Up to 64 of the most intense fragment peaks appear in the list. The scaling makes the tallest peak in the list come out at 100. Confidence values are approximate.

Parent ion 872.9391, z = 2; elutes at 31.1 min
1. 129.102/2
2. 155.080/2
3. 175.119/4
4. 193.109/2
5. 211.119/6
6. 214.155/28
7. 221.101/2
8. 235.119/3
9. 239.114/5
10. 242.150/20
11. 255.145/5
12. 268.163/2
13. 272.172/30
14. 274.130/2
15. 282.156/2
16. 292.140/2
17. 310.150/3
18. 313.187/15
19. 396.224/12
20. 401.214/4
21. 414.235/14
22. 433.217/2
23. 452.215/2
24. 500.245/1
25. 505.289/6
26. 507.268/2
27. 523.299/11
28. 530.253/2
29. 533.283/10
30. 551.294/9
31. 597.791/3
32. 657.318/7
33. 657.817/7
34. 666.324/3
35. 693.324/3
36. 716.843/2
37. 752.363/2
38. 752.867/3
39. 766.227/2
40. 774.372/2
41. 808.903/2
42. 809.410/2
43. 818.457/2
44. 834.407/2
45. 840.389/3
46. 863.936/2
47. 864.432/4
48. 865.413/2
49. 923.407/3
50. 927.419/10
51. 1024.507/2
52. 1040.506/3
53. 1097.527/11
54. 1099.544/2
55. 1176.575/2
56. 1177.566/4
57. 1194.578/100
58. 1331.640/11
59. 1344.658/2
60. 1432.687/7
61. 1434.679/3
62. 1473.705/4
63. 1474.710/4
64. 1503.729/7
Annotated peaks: {"internal PG": 155.080, "y1": 175.119, "internal TH-CO": 211.119, "a2": 214.155, "internal TH-H2O": 221.101, "internal HP": 235.119, "internal TH": 239.114, "b2": 242.150, "y2-NH3": 255.145, "internal PGI": 268.163, "y2": 272.172, "internal HPG": 292.140, "internal ATH": 310.150, "b3": 313.187, "b4-H2O": 396.224, "y3": 401.214, "b4": 414.235, "a5": 523.299, "y4": 530.253, "b5-H2O": 533.283, "b5": 551.294, "y10 2+": 597.791, "y11-H2O 2+": 657.318, "y11-H2O 2+ M+1": 657.817, "y11 2+": 666.324, "y5": 693.324, "y12 2+": 716.843, "y13 2+": 752.363, "y13 2+ M+1": 752.867, "y14 2+": 808.903, "y14 2+ M+1": 809.410, "b8": 818.457, "y6": 840.389, "precursor-H2O 2+": 863.936, "precursor-NH3 2+": 864.432, "y7": 927.419, "y8": 1040.506, "y9": 1097.527, "y10-H2O": 1176.575, "y10": 1194.578, "y11": 1331.640, "b12": 1344.658, "y12": 1432.687, "b13": 1473.705, "b13 M+1": 1474.710, "y13": 1503.729}
Assignment: [Carbamidomethyl]-ALATHPGISFYEEPR 0.85; or other 0.15
PTMs: carbamidomethylation on the N-terminus
Calculated monoisotopic mass: 1743.8580 Da
Bonds covered: 14 of 14
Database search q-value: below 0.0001
Observed mass: 1743.864 Da

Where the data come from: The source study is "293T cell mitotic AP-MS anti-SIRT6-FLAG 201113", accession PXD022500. Sample: Homo sapiens. Recorded for this sample: strain: HEK293T; material: cells; treatment: paclitaxel (mitotic arrest); time: mitosis; medium: DMEM with 10% fetal bovine serum; extract: anti-FLAG immunoprecipitation, in-gel digest. The peptides result from digestion with trypsin. Spectra from Q Exactive HF, fragmentation method HCD.